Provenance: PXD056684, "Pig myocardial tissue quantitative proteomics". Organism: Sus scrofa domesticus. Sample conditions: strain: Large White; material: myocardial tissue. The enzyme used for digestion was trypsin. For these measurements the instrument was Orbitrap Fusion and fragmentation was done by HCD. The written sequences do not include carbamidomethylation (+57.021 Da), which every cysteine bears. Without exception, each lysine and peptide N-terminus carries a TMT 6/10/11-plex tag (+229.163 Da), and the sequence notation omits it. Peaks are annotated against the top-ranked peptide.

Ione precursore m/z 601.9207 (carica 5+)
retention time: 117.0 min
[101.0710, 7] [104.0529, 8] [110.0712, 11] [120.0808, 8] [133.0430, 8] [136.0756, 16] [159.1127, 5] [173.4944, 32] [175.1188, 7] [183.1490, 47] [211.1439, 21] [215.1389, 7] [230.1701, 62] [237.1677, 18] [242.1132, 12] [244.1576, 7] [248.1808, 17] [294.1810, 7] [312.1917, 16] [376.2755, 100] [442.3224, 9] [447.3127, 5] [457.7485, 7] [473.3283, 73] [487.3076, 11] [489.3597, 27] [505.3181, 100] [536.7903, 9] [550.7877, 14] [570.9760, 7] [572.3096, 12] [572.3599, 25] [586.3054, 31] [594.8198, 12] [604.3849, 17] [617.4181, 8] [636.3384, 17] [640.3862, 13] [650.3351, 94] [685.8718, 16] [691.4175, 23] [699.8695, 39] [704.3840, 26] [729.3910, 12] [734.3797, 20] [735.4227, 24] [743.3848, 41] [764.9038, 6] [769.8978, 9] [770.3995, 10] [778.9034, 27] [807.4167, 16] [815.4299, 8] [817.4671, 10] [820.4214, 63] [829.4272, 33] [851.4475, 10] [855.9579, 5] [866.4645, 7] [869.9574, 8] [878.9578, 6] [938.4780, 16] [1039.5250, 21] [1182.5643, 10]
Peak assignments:
  101.0710 Q immonium
  133.0430 C(cam) immonium
  183.1490 internal PI-CO
  211.1439 internal PI
  215.1389 internal IT
  230.1701 intact tag
  244.1576 y2-H2O^2
  294.1810 y3-NH3^2
  312.1917 internal PIT
  376.2755 y1
  457.7485 b6^2
  487.3076 y2-H2O
  505.3181 y2
  550.7877 b7^2
  586.3054 b8^2
  604.3849 y3
  650.3351 b9^2
  691.4175 y4
  699.8695 b10^2
  734.3797 b11-H2O^2
  743.3848 b11^2
  769.8978 b12-H2O^2
  770.3995 b12-H2O^2 13C
  778.9034 b12^2
  829.4272 b13^2
  851.4475 y5
  869.9574 b14-H2O^2
  878.9578 b14^2
  938.4780 y6
  1039.5250 y7
Sequences that fit:
#1 ETSRPNWAQVSATVPITSCSVEK (0.99)
Mods: only the fixed ones; Bonds covered: 16 of 22; Observed mass: 3004.567 Da